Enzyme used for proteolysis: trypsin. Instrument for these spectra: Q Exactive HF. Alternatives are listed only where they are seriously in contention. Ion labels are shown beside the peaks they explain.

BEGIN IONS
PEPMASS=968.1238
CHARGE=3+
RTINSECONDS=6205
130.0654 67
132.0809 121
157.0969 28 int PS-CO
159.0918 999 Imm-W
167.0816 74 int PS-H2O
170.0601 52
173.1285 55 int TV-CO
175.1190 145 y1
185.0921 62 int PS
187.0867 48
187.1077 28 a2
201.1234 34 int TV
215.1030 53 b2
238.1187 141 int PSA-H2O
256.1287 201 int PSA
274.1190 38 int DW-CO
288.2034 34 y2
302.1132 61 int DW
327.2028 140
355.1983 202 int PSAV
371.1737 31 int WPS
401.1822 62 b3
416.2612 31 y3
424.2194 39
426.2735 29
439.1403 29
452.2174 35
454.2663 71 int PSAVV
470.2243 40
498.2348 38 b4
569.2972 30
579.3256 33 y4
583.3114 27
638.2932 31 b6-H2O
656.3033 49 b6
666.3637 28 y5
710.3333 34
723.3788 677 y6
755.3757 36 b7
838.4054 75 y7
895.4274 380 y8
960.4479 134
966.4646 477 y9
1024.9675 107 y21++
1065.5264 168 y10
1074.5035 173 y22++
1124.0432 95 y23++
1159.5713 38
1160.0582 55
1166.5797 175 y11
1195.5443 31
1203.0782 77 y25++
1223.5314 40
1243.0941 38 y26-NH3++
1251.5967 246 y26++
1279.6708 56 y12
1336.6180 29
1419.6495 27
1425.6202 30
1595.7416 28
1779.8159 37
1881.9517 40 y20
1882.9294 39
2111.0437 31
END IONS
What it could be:
1. VDWPSAVVEGGSSGSGLLTVAGDGSYQLR, carrying a calcium ion in place of two protons (+37.947 Da) at an undetermined site | probable